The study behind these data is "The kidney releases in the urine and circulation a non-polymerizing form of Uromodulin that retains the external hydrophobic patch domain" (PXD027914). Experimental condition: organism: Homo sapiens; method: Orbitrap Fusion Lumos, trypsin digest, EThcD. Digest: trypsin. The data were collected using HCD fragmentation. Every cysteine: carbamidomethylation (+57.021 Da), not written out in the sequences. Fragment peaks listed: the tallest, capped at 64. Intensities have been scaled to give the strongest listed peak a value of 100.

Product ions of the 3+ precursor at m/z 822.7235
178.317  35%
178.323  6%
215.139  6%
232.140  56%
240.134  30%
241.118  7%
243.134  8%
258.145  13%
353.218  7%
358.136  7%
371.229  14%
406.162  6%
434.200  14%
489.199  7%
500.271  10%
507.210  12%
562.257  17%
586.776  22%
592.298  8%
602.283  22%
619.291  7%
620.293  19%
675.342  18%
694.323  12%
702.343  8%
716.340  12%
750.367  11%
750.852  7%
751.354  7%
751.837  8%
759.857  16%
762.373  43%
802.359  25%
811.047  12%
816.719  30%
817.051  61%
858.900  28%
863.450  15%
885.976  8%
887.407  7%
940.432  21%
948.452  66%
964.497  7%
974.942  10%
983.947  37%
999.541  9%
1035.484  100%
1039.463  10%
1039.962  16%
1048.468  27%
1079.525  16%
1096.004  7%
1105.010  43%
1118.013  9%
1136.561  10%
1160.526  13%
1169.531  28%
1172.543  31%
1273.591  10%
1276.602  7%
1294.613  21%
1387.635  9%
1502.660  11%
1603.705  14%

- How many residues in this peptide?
  The peptide has 21 residues.

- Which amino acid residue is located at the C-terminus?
  Arginine, R.

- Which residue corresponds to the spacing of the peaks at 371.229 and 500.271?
  Observed difference: 129.042. Matching residue: glutamate (E). Residue mass: 129.043.

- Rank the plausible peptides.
  * KELESYLTDNTHSWSLQSDGR, probability 99%

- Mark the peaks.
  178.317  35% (unassigned)
178.323  6% (unassigned)
215.139  6% (int LT)
232.140  56% (y2)
240.134  30% (b2-H2O)
241.118  7% (b2-NH3)
243.134  8% (int EL)
258.145  13% (b2)
353.218  7% (b3-H2O)
358.136  7% (unassigned)
371.229  14% (b3)
406.162  6% (unassigned)
434.200  14% (y4)
489.199  7% (unassigned)
500.271  10% (b4)
507.210  12% (unassigned)
562.257  17% (y5)
586.776  22% (y10^2+)
592.298  8% (unassigned)
602.283  22% (unassigned)
619.291  7% (unassigned)
620.293  19% (unassigned)
675.342  18% (y6)
694.323  12% (y12^2+)
702.343  8% (unassigned)
716.340  12% (b12^2+)
750.367  11% (b6)
750.852  7% (b13-H2O^2+)
751.354  7% (b13-H2O^2+ 13C)
751.837  8% (y13^2+)
759.857  16% (b13^2+)
762.373  43% (y7)
802.359  25% (y14^2+)
811.047  12% (unassigned)
816.719  30% (precursor-H2O^3+)
817.051  61% (precursor-NH3^3+)
858.900  28% (y15^2+)
863.450  15% (b7)
885.976  8% (unassigned)
887.407  7% (b15-H2O^2+)
940.432  21% (y16^2+)
948.452  66% (y8)
964.497  7% (b8)
974.942  10% (y17-H2O^2+)
983.947  37% (y17^2+)
999.541  9% (unassigned)
1035.484  100% (y9)
1039.463  10% (y18-H2O^2+)
1039.962  16% (y18-NH3^2+)
1048.468  27% (y18^2+)
1079.525  16% (b9)
1096.004  7% (y19-H2O^2+)
1105.010  43% (y19^2+)
1118.013  9% (b19^2+)
1136.561  10% (unassigned)
1160.526  13% (y20-H2O^2+)
1169.531  28% (y20^2+)
1172.543  31% (y10)
1273.591  10% (y11)
1276.602  7% (b11-H2O)
1294.613  21% (b11)
1387.635  9% (y12)
1502.660  11% (y13)
1603.705  14% (y14)

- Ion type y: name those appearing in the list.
  y2, y4, y5, y6, y7, y8, y9, y10, y11, y12, y13, y14, y15, y16, y17, y18, y19 and y20.

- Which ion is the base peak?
  m/z 1035.484 is assigned as y9, that is, the last 9 residues (SWSLQSDGR), charge 1+.